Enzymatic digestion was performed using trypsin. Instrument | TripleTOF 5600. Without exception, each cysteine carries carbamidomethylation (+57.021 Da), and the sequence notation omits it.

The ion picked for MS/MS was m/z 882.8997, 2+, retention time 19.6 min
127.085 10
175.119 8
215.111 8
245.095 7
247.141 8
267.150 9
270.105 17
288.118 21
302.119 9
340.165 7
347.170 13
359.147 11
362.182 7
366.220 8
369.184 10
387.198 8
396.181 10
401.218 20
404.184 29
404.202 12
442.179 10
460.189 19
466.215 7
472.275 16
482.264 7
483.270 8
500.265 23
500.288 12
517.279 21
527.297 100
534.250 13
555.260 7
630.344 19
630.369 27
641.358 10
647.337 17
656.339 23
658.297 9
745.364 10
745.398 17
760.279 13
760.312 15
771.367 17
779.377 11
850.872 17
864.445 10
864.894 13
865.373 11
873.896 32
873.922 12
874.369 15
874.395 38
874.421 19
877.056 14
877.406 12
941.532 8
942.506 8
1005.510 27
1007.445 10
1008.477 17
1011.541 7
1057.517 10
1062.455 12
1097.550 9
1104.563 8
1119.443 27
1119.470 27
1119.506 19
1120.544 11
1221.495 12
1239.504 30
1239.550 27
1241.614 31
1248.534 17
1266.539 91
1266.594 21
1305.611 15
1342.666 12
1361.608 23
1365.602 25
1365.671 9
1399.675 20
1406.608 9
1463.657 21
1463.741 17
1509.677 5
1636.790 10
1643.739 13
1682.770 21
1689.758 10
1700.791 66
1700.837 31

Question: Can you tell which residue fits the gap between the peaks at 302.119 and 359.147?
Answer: Gap: 57.028 | Match: glycine (G) | Residue mass: 57.021

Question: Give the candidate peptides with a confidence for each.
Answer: GPM[+15.9949]GTGQDM[+15.9949]LDLLGGDR - very high

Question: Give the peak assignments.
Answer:
- 127.085: a2
- 175.119: y1
- 302.119: b3
- 347.170: y3
- 359.147: b4
- 404.184: y4
- 442.179: b5-H2O
- 460.189: b5
- 500.265: y5-NH3
- 517.279: y5
- 630.369: y6
- 745.398: y7
- 760.279: b8
- 873.896: precursor-H2O^2+
- 874.395: precursor-NH3^2+
- 1005.510: y9
- 1120.544: y10
- 1241.614: y12-CH4SO
- 1248.534: b12
- 1305.611: y12
- 1342.666: y13-CH4SO
- 1361.608: b13
- 1399.675: y14-CH4SO
- 1463.657: y14
- 1689.758: y16-H2O

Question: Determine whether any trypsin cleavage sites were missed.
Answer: None present.

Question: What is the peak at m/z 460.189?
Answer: For m/z 460.189, the assignment is b5: the first 5 residues (GPMGT), charge 1+.